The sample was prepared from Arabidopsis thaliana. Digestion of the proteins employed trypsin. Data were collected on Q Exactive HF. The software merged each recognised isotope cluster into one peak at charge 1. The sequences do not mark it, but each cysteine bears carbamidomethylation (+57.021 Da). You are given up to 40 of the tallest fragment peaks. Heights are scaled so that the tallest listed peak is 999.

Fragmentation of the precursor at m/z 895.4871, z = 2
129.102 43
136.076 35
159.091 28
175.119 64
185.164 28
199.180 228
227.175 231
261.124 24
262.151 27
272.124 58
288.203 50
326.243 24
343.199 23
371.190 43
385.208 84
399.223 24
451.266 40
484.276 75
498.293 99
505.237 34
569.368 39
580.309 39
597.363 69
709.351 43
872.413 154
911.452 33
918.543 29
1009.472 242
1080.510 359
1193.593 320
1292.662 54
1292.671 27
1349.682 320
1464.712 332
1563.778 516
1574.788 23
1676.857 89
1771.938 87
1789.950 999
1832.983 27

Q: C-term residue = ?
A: Arginine (R)

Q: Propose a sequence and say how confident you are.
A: IIVDGVIAHYEELYR, fairly confident

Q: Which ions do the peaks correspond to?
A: immonium Y = 136.076, y1 = 175.119, a2 = 199.180, b2 = 227.175, int VDG = 272.124, b3 = 326.243, int VDGV = 371.190, int IVDG = 385.208, y3 = 451.266, b5 = 498.293, y7^2 = 505.237, a6 = 569.368, y4 = 580.309, b6 = 597.363, y5 = 709.351, y6 = 872.413, b9 = 918.543, y7 = 1009.472, y8 = 1080.510, y9 = 1193.593, y10 = 1292.662, y11 = 1349.682, y12 = 1464.712, y13 = 1563.778, y14 = 1676.857, precursor = 1789.950